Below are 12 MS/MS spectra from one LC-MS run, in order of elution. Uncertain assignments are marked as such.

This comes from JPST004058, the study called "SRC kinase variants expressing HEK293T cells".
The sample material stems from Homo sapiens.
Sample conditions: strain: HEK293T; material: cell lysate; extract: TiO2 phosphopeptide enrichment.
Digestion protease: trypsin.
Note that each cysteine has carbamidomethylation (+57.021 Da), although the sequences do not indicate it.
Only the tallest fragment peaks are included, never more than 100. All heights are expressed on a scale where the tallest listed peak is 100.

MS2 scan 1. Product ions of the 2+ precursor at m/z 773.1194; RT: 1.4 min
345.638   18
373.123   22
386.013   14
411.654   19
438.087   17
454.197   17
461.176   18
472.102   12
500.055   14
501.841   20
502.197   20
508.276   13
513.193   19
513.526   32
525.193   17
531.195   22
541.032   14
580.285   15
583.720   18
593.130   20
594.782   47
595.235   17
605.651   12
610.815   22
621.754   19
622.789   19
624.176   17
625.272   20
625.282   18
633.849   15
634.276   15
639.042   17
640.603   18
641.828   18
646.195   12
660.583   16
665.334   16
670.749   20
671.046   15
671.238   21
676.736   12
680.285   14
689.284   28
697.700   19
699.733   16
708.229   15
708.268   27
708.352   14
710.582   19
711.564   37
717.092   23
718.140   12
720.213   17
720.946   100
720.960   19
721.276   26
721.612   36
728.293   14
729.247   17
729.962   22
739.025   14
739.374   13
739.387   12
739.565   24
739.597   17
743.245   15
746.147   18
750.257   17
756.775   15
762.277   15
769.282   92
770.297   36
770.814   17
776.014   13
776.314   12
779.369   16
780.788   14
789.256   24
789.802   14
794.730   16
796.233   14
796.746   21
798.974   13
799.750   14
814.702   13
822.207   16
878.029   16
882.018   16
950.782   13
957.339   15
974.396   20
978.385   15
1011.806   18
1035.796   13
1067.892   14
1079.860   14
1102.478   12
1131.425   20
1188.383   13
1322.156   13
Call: unassigned
Precursor neutral mass: 1544.224 Da

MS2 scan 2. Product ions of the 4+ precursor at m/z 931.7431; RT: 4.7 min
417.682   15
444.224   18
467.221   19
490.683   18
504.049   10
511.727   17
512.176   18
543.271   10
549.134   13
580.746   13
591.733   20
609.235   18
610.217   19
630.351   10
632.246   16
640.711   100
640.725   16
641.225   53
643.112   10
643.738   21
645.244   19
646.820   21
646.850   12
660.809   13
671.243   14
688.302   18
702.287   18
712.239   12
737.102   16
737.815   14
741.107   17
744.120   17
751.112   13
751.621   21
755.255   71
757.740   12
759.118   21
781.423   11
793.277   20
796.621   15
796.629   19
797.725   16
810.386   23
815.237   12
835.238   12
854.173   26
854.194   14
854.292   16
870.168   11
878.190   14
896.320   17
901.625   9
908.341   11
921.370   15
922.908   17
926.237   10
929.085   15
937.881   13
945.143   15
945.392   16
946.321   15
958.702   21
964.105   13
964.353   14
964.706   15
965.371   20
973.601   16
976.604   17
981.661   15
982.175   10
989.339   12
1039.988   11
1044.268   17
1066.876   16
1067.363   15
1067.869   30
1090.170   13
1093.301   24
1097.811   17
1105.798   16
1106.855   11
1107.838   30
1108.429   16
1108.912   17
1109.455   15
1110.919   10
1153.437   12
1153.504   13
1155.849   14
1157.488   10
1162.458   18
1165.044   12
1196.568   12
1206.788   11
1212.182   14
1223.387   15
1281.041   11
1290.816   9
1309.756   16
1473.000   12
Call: no reliable match
Precursor neutral mass: 3722.943 Da

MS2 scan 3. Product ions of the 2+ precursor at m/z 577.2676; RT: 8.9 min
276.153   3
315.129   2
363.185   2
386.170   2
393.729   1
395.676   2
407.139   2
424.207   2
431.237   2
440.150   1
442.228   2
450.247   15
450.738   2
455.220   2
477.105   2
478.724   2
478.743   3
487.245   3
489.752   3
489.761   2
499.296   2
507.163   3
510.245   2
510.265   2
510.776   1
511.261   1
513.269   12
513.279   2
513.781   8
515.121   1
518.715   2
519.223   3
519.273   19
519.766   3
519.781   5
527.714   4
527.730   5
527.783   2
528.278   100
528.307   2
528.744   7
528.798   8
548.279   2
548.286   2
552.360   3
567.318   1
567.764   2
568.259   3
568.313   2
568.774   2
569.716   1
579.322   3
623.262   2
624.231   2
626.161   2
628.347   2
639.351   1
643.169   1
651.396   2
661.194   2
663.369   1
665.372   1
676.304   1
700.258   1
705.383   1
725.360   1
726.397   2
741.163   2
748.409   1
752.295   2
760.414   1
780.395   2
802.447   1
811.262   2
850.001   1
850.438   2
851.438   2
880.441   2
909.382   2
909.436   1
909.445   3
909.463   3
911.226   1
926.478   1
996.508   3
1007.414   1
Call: SS(+79.97)PVRPSSEK (50%) or S(+79.97)SPVRPSSEK (50%)
From protein: Lysine-specific demethylase 5B (KDM5B, Q9UGL1)
Protein positions: 1383-1392
Precursor neutral mass: 1152.521 Da
What each peak is under the best match:
- 276.153: y2
- 363.185: y3
- 450.247: y8 2+
- 455.220: b9-H3PO4 2+
- 528.278: precursor-H3PO4 2+
- 568.259: precursor-H2O 2+
- 780.395: b8-H3PO4
- 909.445: b9-H3PO4
- 1007.414: b9

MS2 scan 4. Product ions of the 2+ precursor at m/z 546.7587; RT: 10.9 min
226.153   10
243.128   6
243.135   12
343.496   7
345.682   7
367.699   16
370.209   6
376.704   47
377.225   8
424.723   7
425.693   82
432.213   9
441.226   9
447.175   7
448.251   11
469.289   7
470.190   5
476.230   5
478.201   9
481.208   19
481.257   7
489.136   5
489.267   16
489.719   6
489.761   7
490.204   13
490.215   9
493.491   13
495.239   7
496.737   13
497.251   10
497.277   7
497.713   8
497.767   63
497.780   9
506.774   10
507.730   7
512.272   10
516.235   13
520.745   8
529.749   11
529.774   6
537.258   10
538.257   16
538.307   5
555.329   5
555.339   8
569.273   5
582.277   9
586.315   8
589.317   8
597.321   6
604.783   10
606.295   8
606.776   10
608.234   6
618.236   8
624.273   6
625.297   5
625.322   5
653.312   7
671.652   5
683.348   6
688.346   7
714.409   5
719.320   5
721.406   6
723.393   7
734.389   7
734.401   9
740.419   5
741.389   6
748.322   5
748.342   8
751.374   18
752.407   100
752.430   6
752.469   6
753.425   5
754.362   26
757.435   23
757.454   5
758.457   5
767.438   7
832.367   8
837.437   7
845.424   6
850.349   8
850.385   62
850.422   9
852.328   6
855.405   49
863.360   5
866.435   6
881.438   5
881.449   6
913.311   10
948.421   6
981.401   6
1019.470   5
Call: unknown
Precursor neutral mass: 1091.503 Da

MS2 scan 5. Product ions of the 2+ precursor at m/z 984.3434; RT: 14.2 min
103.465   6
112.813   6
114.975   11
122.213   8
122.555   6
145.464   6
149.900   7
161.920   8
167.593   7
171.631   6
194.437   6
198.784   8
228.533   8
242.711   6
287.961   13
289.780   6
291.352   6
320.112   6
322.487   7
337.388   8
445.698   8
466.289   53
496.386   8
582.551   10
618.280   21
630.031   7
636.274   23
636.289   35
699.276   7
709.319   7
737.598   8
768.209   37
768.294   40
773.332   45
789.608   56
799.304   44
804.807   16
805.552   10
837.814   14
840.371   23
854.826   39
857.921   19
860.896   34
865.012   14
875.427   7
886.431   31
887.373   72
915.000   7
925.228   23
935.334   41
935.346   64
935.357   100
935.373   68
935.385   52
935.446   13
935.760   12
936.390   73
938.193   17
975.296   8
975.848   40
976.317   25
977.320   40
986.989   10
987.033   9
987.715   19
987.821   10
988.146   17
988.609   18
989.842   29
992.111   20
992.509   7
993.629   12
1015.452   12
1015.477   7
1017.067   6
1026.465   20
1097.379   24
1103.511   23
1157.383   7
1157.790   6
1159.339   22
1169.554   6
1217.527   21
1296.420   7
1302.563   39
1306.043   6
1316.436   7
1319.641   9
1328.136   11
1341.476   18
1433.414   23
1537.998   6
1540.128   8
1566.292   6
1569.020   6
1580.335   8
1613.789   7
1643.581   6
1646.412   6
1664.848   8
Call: GS(+79.97)ET(+79.97)DTDSEIHESASDK (35%) or GS(+79.97)ETDT(+79.97)DSEIHESASDK (25%) or GSET(+79.97)DT(+79.97)DSEIHESASDK (25%)
From protein: Protein PRRC2C (PRRC2C, Q9Y520)
Protein positions: 1262-1278
Precursor neutral mass: 1966.672 Da
What each peak is under the best match:
- 618.280: y6-H2O
- 636.289: y6
- 768.209: b7-H3PO4
- 773.332: y7
- 799.304: y14-NH3 2+
- 886.431: y8
- 935.357: precursor-H3PO4 2+
- 975.848: precursor-NH3 2+
- 1015.477: y9
- 1097.379: b10-H3PO4
- 1217.527: y11

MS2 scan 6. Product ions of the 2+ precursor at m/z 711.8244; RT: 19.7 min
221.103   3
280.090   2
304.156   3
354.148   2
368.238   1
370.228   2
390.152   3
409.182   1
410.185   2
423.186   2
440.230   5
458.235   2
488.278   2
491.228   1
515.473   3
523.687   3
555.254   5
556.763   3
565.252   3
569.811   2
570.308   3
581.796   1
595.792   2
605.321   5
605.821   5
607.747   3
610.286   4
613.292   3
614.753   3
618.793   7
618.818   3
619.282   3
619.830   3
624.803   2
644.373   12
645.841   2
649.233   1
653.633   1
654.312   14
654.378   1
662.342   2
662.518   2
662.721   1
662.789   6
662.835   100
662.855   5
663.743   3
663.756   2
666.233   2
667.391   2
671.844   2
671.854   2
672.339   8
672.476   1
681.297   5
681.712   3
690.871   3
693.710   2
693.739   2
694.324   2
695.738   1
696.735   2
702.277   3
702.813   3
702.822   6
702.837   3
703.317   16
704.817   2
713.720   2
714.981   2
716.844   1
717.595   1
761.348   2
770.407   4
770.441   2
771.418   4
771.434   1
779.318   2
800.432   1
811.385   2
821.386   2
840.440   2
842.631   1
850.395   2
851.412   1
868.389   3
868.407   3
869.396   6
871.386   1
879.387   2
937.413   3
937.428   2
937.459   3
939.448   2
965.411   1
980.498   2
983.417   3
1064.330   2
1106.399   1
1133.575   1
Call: no peptide assigned
Precursor neutral mass: 1421.634 Da

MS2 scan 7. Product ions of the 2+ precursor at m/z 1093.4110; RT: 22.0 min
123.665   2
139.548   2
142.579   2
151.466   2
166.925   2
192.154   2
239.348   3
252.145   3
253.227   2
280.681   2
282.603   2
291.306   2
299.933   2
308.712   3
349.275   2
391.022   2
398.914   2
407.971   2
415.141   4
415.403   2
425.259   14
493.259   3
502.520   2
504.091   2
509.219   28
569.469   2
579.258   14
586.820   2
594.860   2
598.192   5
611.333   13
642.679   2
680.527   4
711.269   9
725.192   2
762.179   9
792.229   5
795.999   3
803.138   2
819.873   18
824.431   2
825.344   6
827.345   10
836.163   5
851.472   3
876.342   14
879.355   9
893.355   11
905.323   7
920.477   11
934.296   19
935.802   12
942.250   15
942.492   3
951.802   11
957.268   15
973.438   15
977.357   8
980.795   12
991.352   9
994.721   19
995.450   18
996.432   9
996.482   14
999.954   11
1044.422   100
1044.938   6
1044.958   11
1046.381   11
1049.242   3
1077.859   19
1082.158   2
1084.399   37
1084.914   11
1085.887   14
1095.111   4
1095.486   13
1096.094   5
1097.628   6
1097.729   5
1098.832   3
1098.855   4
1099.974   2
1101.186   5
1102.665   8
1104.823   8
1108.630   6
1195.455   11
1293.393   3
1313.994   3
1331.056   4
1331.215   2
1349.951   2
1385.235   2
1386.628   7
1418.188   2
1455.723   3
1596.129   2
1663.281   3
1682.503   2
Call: HQQDSDLS(+79.97)AACS(+79.97)DADLHR (80%) or HQQDS(+79.97)DLSAACS(+79.97)DADLHR (10%)
From protein: Ubiquitin carboxyl-terminal hydrolase 42 (USP42, Q9H9J4)
Protein positions: 1215-1232
Precursor neutral mass: 2184.807 Da
What each peak is under the best match:
- 425.259: y3
- 509.219: b4
- 611.333: y5
- 711.269: b6
- 876.342: y7-NH3
- 893.355: y7
- 991.352: b8
- 1044.422: precursor-H3PO4 2+
- 1084.399: precursor-H2O 2+
- 1195.455: y10

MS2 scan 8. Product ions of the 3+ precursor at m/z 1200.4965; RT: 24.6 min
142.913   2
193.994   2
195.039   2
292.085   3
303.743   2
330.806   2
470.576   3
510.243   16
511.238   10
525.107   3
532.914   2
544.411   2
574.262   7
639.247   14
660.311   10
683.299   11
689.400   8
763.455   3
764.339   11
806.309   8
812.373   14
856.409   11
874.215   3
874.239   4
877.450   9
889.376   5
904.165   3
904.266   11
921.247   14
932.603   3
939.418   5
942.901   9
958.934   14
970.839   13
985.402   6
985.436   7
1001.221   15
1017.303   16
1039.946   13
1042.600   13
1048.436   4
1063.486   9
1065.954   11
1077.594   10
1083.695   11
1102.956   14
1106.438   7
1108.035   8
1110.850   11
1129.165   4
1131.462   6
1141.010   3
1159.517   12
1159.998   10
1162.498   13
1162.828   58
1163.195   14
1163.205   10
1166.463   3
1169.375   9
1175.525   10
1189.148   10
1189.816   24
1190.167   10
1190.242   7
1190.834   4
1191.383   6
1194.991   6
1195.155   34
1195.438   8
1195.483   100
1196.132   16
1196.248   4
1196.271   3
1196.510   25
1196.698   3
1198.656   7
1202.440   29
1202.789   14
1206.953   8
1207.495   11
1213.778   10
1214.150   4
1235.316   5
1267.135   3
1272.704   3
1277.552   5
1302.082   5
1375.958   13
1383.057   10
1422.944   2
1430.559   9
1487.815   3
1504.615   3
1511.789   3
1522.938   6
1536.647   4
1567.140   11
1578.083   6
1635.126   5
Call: no peptide assigned
Precursor neutral mass: 3598.468 Da

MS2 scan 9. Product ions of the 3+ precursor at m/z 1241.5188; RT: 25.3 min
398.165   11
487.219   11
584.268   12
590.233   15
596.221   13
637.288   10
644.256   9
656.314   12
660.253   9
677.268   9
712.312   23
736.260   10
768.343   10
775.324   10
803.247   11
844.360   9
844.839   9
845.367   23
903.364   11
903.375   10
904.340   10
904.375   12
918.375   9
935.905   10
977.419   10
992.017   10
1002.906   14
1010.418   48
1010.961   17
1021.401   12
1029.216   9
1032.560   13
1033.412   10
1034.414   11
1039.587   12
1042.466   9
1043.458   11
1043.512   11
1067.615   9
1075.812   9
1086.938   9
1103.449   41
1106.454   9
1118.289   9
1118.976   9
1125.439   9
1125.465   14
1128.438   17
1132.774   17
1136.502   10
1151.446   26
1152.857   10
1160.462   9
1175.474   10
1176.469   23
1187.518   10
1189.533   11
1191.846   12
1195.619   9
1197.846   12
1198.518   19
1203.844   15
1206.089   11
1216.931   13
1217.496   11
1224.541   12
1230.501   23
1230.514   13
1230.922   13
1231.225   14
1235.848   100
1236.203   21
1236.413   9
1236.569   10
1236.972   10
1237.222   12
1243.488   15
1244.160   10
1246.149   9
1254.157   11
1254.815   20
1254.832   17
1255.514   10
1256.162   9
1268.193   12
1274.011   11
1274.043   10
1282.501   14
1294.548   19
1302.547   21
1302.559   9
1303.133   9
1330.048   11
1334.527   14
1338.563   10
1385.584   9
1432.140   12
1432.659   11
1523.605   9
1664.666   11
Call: unassigned
Precursor neutral mass: 3721.535 Da

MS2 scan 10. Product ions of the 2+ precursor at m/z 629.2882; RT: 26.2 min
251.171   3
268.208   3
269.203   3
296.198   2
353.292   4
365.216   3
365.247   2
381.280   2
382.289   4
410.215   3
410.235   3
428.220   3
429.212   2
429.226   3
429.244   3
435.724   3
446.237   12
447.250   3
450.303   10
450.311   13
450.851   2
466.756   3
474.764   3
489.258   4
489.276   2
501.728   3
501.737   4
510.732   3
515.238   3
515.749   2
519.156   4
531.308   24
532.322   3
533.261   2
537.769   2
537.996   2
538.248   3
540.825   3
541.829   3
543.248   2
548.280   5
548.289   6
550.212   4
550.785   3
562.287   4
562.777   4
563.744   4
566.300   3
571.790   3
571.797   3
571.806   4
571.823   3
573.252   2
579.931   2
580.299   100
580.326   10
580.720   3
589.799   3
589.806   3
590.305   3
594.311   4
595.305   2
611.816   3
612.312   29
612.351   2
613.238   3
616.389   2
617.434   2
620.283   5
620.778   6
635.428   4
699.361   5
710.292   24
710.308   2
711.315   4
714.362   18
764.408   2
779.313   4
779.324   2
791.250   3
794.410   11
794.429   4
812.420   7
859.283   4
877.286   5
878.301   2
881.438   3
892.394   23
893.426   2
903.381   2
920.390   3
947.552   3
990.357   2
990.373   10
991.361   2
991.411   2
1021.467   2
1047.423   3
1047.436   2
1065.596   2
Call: none found
Precursor neutral mass: 1256.562 Da

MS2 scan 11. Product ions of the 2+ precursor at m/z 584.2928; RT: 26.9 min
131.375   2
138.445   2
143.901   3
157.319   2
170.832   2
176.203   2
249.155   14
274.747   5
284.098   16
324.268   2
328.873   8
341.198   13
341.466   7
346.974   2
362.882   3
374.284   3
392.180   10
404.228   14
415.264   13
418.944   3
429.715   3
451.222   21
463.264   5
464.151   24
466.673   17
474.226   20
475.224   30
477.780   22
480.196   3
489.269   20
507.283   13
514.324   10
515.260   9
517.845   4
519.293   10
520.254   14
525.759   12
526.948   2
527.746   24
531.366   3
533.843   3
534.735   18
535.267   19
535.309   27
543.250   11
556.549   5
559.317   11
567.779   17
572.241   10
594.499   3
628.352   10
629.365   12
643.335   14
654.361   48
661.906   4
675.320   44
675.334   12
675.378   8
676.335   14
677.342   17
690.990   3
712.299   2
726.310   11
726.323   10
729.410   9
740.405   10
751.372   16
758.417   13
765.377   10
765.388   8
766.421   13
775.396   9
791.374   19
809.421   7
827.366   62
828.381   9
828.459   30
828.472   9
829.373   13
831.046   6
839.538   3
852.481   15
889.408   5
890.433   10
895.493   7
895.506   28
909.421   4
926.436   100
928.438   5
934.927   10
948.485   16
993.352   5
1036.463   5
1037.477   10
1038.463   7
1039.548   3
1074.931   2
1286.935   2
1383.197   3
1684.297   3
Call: IQVTS(+79.97)LSPSR (75%) or IQVTSLSPS(+79.97)R (15%) or IQVTSLS(+79.97)PSR (5%)
From protein: Centlein (CNTLN, Q9NXG0)
Protein positions: 1079-1088
Precursor neutral mass: 1166.571 Da
What each peak is under the best match:
- 341.198: y3-H2O
- 527.746: y9 2+
- 535.309: precursor-H3PO4 2+
- 559.317: y5
- 628.352: y6-H3PO4
- 726.323: y6
- 791.374: b7-H2O
- 827.366: y7
- 828.459: y8-H3PO4
- 889.408: b8-NH3
- 895.493: b9-H3PO4
- 909.421: y8-NH3
- 926.436: y8
- 1036.463: y9-H2O
- 1037.477: y9-NH3

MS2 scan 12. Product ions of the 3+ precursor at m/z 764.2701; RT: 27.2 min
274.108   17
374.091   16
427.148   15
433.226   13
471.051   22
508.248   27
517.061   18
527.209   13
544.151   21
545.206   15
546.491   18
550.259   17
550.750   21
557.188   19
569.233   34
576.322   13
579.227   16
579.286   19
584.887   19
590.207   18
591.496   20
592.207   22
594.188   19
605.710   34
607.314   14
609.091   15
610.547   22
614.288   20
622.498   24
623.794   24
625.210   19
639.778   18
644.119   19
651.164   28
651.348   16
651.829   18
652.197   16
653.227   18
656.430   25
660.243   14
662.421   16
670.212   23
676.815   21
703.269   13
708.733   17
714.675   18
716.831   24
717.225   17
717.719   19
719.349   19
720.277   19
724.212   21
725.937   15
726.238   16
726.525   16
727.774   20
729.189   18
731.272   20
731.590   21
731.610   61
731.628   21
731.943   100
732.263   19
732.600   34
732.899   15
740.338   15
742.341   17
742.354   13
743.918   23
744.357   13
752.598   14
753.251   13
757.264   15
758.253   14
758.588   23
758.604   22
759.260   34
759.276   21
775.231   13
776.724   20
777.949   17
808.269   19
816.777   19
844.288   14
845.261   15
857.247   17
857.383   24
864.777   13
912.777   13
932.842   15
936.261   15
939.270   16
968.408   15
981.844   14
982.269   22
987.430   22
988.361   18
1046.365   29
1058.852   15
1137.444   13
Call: unknown
Precursor neutral mass: 2289.788 Da